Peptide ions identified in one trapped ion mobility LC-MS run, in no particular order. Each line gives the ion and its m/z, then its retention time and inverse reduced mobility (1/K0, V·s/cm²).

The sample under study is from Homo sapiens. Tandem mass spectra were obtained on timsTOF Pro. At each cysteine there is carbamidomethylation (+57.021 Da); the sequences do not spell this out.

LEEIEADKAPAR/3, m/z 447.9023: 27.9 min, 1/K0 0.820
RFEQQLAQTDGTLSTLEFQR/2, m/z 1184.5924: 63.5 min, 1/K0 1.282
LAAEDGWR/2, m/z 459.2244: 32.3 min, 1/K0 0.835
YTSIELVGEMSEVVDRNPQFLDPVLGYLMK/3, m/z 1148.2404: 108.6 min, 1/K0 1.154
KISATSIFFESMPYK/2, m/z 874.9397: 70.7 min, 1/K0 1.118
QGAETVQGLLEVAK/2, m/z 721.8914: 63.0 min, 1/K0 1.004
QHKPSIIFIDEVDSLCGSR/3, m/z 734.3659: 66.7 min, 1/K0 0.920
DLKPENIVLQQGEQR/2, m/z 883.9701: 49.1 min, 1/K0 1.118
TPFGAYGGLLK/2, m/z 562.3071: 62.3 min, 1/K0 0.915
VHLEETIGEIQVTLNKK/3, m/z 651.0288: 59.5 min, 1/K0 0.945
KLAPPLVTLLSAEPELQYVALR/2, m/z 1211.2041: 102.3 min, 1/K0 1.347
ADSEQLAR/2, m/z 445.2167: 12.5 min, 1/K0 0.780
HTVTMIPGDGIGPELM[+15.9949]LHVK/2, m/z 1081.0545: 64.1 min, 1/K0 1.286
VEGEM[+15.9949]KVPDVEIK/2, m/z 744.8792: 38.1 min, 1/K0 1.036
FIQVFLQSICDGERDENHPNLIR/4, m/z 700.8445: 76.3 min, 1/K0 0.955
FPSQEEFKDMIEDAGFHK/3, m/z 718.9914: 71.6 min, 1/K0 0.947
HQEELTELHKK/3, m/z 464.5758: 11.1 min, 1/K0 0.777
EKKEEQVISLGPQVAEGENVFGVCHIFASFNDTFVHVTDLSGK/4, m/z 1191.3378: 100.4 min, 1/K0 1.238
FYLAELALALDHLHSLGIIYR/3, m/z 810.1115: 105.3 min, 1/K0 1.053
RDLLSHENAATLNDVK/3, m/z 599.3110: 37.2 min, 1/K0 0.886
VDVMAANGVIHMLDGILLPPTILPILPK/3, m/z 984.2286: 113.5 min, 1/K0 1.048
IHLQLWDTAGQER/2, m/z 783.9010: 55.1 min, 1/K0 1.062
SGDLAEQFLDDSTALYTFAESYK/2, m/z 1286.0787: 107.1 min, 1/K0 1.334
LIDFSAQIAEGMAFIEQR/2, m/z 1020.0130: 104.9 min, 1/K0 1.192
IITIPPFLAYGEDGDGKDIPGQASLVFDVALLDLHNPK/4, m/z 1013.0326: 107.0 min, 1/K0 1.178
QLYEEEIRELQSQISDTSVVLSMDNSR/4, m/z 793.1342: 94.7 min, 1/K0 1.026
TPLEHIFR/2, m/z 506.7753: 43.1 min, 1/K0 0.862
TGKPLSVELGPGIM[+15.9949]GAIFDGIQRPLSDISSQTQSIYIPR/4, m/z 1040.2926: 97.6 min, 1/K0 0.976
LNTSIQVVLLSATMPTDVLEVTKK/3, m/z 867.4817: 98.1 min, 1/K0 1.026
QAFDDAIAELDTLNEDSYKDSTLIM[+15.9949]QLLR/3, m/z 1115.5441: 106.9 min, 1/K0 1.127
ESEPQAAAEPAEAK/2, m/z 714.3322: 24.2 min, 1/K0 0.980
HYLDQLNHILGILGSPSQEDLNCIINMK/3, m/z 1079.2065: 103.3 min, 1/K0 1.073
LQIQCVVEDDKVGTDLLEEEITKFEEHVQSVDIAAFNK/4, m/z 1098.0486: 105.4 min, 1/K0 1.150
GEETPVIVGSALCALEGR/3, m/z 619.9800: 84.8 min, 1/K0 0.955
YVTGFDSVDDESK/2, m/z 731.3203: 43.0 min, 1/K0 1.005
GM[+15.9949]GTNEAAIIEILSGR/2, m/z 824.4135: 81.7 min, 1/K0 1.062
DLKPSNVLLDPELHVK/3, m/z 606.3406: 60.9 min, 1/K0 0.933
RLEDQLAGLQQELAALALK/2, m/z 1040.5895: 99.9 min, 1/K0 1.257
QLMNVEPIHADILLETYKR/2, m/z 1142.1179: 71.6 min, 1/K0 1.286
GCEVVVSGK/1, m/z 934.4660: 20.2 min, 1/K0 1.019
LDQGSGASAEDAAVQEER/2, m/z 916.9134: 33.4 min, 1/K0 1.084
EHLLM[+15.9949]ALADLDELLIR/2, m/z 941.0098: 104.8 min, 1/K0 1.169
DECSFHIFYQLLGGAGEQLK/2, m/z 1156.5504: 97.1 min, 1/K0 1.282